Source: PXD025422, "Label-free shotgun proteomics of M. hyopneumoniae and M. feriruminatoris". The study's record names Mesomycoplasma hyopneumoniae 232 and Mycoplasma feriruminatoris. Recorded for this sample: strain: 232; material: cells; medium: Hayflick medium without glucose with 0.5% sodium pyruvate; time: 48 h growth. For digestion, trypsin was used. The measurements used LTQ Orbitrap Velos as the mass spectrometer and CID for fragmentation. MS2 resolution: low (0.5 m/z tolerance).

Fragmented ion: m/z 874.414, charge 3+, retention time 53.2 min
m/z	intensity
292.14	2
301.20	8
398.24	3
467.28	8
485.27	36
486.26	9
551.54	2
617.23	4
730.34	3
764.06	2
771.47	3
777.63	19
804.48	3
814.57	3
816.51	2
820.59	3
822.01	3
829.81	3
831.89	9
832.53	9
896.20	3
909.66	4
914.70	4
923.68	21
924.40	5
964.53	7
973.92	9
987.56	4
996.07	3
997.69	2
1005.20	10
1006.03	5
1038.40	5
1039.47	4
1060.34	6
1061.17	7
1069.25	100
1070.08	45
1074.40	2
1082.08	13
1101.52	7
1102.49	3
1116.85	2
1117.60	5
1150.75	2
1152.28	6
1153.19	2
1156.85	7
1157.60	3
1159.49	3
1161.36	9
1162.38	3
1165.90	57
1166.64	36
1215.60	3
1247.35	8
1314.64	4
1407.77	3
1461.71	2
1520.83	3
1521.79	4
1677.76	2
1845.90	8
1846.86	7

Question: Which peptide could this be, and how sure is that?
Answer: KYPASETTTGNSGIIHC(cam)GFDPSPGK 99%

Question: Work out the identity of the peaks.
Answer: 292.14 -> b2, 301.20 -> y3, 467.28 -> y5-H2O, 485.27 -> y5, 486.26 -> y5 isotope, 730.34 -> y7-NH3, 777.63 -> y23^3+, 804.48 -> y8, 822.01 -> y16^2+, 831.89 -> y24^3+, 909.66 -> b17^2+, 973.92 -> y19^2+, 1069.25 -> b20^2+, 1101.52 -> y10, 1102.49 -> y10 isotope, 1161.36 -> b22^2+, 1165.90 -> y23^2+, 1247.35 -> y24^2+, 1407.77 -> b14, 1520.83 -> b15

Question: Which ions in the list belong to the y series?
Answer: y3, y5, y8, y10, y16, y19, y23 and y24.